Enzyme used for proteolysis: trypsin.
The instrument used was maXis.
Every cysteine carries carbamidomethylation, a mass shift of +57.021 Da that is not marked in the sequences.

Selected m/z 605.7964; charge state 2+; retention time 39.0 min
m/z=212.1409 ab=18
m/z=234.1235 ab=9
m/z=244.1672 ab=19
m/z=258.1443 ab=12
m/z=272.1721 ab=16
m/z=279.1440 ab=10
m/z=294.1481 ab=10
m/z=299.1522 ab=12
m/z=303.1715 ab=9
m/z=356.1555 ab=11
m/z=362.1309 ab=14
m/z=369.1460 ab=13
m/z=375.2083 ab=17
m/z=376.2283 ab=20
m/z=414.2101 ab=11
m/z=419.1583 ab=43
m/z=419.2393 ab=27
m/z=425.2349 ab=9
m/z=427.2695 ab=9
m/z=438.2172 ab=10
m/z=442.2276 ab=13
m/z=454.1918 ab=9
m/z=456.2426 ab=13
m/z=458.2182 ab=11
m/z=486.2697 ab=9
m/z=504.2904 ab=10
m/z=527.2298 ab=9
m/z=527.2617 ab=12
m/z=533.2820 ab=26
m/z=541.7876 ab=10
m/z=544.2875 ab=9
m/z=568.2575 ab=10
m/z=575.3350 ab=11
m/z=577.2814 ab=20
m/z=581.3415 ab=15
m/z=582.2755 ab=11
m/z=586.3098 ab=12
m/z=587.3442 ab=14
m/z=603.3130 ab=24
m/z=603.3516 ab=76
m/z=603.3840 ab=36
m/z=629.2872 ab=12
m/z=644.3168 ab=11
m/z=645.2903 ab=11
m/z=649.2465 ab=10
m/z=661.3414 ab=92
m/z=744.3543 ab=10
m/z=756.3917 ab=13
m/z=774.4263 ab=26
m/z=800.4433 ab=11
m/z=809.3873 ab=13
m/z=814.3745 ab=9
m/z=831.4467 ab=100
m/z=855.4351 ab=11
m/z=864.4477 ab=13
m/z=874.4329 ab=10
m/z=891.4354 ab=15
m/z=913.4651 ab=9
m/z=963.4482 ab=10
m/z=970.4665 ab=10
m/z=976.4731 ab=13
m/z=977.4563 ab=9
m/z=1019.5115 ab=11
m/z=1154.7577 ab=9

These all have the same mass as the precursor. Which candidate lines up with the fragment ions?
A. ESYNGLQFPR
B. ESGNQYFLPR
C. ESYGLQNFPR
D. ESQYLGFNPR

C fits best. b and y ions with a match: 3 for A, 1 for B, 6 for C and 2 for D.

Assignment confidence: confident, 99%
Marked peaks: 272.1721: y2+ +PR | 419.2393: y3+ +F | 533.2820: y4+ +N | 661.3414: y5+ +Q | 774.4263: y6+ +L | 831.4467: y7+ +G | 644.3168: y5-NH3+ | 362.1309: b3-H2O+ | 419.1583: b4-H2O+